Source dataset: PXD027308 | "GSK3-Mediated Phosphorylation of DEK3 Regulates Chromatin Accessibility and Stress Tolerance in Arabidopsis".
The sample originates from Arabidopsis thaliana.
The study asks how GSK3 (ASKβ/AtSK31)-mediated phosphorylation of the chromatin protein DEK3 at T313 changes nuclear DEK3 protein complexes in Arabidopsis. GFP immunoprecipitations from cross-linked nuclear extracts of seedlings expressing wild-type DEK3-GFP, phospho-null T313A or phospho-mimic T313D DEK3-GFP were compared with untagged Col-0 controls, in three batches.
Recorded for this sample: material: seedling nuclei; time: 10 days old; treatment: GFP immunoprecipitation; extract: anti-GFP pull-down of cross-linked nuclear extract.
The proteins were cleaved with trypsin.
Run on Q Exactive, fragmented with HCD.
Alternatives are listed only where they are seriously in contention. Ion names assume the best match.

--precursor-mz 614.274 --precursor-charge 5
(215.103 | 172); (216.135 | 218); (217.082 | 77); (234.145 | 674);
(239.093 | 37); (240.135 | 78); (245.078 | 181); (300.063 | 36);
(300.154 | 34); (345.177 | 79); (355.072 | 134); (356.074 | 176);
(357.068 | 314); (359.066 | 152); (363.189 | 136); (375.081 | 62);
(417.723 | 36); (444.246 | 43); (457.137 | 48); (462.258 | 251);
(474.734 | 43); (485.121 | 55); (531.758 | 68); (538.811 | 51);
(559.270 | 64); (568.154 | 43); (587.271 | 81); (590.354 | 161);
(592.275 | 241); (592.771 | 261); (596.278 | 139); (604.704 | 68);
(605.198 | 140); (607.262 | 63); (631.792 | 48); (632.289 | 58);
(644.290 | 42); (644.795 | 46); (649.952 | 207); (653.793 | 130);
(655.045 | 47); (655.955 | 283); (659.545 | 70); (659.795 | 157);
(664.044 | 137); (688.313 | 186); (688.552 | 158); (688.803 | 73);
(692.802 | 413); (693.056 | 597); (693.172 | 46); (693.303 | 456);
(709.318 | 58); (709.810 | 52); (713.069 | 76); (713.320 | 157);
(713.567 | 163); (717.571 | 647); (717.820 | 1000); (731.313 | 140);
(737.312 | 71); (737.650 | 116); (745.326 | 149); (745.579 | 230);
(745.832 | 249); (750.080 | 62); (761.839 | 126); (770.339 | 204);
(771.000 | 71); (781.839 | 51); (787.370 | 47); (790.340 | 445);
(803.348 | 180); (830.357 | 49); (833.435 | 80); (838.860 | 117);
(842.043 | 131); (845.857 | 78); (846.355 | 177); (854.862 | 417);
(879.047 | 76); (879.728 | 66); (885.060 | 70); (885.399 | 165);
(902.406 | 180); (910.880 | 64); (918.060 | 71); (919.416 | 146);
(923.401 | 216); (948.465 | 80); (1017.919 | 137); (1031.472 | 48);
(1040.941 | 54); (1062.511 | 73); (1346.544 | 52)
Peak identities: 234.145: y2, 790.340: y14++, 854.862: y15++, 655.955: y17+++, 462.258: y4, 216.135: y2-H2O, 923.401: y24+++, 770.339: y20+++, 846.355: y15-NH3++, 885.399: y23+++ isotope, 590.354: y5, 596.278: y10++, 363.189: y3, 842.043: y22+++, 653.793: y11++, 761.839: y13++, 737.650: y19+++ isotope, 587.271: y10-H2O++, 948.465: y8, 833.435: y7, 345.177: y3-H2O, 845.857: y15-H2O++, 1062.511: y9, 737.312: y19+++, 885.060: y23+++, 531.758: y9++, 607.262: b11-H2O++, 709.318: y12-H2O++, 1040.941: y18++, 709.810: y12-NH3++, 781.839: y14-NH3++, 644.795: y11-H2O++, 474.734: y8++, 444.246: y4-H2O, 300.154: b3
Leading candidate: AEVDESKVEDEKEGSEDENDNEKVESK
Certainty: confident
Other contenders: none
PTMs: none; Formula: C122H195N33O59; Theoretical neutral mass: 3066.3273 Da; Explained intensity: 35%; Bond coverage: 19 of 26; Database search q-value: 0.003; Measured neutral mass: 3066.334 Da; Residues the ladder does not order: A1-V3, S6-K7, E11-K12, S15-E16, N21-E22, S26-K27